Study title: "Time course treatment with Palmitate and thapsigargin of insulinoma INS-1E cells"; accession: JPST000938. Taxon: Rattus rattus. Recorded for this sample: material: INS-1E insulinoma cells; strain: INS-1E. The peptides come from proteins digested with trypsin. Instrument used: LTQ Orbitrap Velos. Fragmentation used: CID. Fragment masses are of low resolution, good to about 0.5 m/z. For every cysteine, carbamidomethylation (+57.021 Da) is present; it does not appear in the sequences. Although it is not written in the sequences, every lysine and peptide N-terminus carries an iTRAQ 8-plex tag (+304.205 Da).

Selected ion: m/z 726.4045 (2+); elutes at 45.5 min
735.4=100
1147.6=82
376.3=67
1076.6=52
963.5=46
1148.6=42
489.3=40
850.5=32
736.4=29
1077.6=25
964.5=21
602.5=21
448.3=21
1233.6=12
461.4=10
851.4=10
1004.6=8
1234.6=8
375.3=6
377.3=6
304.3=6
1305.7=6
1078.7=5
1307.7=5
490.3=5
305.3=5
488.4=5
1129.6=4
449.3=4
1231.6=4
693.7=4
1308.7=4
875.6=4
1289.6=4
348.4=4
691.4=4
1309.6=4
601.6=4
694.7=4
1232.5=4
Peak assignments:
735.4  y7
376.3  b1
1076.6  y10
963.5  y9
489.3  b2
850.5  y8
736.4  y7 13C
1077.6  y10 13C
964.5  y9 13C
602.5  b3
448.3  y4
461.4  a2
851.4  y8 13C
1004.6  b7
377.3  b1 13C
490.3  b2 13C
449.3  y4 13C
875.6  b6
348.4  a1
Best candidate: AIIDGTESVSR
Certainty: 99%
Other contenders: -
Modifications: only the fixed ones
Calculated mass: 1450.7934 Da
From protein: Receptor-type tyrosine-protein phosphatase zeta (Ptprz1, Q62656)
Residues: 195-205
Observed mass: 1450.794 Da
Stretches of unproven order: G5-T6, S8-R11